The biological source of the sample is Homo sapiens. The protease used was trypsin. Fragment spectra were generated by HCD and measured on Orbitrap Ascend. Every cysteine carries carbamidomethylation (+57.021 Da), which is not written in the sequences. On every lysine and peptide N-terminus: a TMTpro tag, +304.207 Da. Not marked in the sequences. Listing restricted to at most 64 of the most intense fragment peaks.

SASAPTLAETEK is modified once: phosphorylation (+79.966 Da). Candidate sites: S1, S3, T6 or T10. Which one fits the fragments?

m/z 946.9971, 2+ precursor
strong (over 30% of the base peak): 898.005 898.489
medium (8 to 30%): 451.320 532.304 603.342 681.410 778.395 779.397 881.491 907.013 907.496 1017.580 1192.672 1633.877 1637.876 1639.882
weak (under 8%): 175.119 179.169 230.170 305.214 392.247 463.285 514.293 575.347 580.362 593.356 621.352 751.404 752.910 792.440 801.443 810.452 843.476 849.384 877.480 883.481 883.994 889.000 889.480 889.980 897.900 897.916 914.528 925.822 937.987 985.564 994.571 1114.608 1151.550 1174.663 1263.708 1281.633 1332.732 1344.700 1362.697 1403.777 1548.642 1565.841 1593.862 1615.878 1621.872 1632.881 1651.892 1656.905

So it is S3: SAS[+79.9663]APTLAETEK. S3 accounts for b1 at 392.247 and b2 at 463.285, which S1 cannot do. The ion evidence from y8 at 1192.672 and y9 at 1263.708 matches a modified S3 and not a modification on T6. The assignment to S3 agrees with y3 at 681.410, y5 at 881.491 and y8 at 1192.672, while the assignment to T10 does not.

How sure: very strong
Peak annotations:
ion	m/z
y1	451.320
y2	580.362
y3	681.410
y4	810.452
y5	881.491
y6	994.571
y8	1192.672
y9	1263.708
b1	392.247
b2	463.285
y4-H2O	792.440
y8-H2O	1174.663
y10-H3PO4	1332.732
y11-H3PO4	1403.777
b3-H3PO4	532.304
b4-H3PO4	603.342
b6-H3PO4	801.443
b7-H3PO4	914.528
b8-H3PO4	985.564
b9-H3PO4	1114.608
b11-H3PO4	1344.700
precursor-H3PO4^2	898.005
precursor-H2O^2	937.987
whole tag	305.214